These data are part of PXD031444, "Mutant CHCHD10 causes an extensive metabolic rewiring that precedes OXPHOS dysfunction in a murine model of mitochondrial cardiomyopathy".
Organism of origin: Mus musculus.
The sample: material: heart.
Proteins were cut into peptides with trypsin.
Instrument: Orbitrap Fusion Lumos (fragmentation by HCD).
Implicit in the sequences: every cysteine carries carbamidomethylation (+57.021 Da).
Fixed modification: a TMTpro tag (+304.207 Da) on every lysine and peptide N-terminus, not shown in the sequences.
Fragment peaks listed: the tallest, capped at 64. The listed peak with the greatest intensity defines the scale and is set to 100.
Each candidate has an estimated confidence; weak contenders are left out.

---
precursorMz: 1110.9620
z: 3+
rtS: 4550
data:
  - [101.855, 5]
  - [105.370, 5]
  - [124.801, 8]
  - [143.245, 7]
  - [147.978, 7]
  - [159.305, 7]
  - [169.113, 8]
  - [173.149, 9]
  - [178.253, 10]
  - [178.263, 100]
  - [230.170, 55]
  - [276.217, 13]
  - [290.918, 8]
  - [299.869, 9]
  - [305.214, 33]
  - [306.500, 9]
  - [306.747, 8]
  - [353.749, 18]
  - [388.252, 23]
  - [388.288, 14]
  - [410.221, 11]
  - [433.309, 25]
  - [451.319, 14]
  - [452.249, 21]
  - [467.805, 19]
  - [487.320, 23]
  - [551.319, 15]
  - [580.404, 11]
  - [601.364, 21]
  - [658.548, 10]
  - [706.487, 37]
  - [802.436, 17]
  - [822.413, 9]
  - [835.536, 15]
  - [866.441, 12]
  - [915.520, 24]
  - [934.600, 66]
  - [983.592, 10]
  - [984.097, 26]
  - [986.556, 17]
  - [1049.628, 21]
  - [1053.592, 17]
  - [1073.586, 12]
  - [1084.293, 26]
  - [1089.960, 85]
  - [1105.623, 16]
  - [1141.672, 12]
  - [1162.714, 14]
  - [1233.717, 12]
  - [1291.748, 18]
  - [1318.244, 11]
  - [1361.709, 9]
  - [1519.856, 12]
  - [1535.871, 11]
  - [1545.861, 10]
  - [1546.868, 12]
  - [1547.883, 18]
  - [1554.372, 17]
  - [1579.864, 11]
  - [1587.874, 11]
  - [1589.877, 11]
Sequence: M[+15.9949]VNSNLASVEELKEIDVEVRK
Posterior probability: 99%
Mods: oxidation on M1
Formula: C126[13C]21H251N31[15N]6O46S
Error: -1.3 ppm
Explained intensity: 40%
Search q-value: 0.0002
Protein match: Pyruvate dehydrogenase E1 component subunit alpha, somatic form, mitochondrial (Pdha1, P35486)
Measured neutral mass: 3329.864 Da
Order not fixed by the main ion series: N3-N5, L6-E10, E11-K13, V19-R20
Fragment ions: [(934.60, "y5"), (706.49, "y3"), (305.21, "whole tag"), (433.31, "y1-H2O"), (915.52, "b6-CH4SO"), (487.32, "b2-CH4SO"), (601.36, "b3-CH4SO"), (1049.63, "y6"), (452.25, "b1"), (467.81, "y5^2+"), (353.75, "y3^2+"), (1291.75, "y8"), (986.56, "b7-CH4SO"), (802.44, "b5-CH4SO"), (551.32, "b2"), (835.54, "y4"), (451.32, "y1"), (1162.71, "y7"), (1073.59, "b8-CH4SO"), (866.44, "b5"), (983.59, "y11^2+")]